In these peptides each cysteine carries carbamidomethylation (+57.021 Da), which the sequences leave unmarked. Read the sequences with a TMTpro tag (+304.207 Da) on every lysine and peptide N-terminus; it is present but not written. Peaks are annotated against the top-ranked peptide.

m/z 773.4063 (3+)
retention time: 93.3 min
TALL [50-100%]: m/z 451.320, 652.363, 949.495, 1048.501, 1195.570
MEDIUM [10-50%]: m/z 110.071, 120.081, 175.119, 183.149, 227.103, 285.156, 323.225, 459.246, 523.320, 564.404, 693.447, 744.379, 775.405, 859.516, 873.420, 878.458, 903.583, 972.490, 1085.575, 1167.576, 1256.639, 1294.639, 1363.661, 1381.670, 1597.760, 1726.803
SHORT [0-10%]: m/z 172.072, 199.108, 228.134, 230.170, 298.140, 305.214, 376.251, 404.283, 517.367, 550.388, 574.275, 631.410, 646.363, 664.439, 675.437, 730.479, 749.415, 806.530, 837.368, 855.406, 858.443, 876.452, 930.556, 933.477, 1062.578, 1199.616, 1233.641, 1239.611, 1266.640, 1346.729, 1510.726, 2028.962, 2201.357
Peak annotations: y1 (175.119), y3 (459.246), y4 (574.275), y6 (744.379), y7 (873.420), y8 (972.490), y9 (1085.575), y10 (1199.616), y11 (1256.639), b1 (376.251), b2 (523.320), b3 (652.363), b4 (749.415), b5 (878.458), b6 (949.495), b7 (1062.578), b9 (1233.641), b10 (1346.729), y7-H2O (855.406), y11-NH3 (1239.611), GN internal (172.072), EP-CO internal (199.108), EP internal (227.103), NL internal (228.134), LGN internal (285.156), PEA internal (298.140), immonium H (110.071), immonium F (120.081), intact tag (305.214)
Candidates:
1. AFEPEALGNLVEGLDFHR [0.99]
Modifications: only the fixed ones; Molecular formula: C99[13C]7H161N25[15N]2O31; Monoisotopic mass: 2317.2027 Da; Precursor mass error: -2.4 ppm; Share of listed intensity explained: 46%; Bond coverage: 15 of 17; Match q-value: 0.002; Source protein: Calcium/calmodulin-dependent protein kinase type II subunit alpha (Camk2a, P11275); Protein positions: 379-396; Organism: Rattus norvegicus; Observed mass: 2317.197 Da; Termini: one end was not made by the enzyme; Residues whose order the peaks leave open: G13-L14, F16-H17

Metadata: In terms of species, the sample is from Rattus norvegicus. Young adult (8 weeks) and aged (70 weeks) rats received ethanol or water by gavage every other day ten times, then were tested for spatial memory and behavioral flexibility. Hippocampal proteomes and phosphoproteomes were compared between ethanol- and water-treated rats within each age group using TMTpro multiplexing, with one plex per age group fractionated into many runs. Experimental condition: material: hippocampus; time: aged (70 weeks old at start); tmt mix: ethanol gavage and water gavage rats; fraction: 2. For digestion, trypsin was used. The peptides were measured on Q Exactive HF.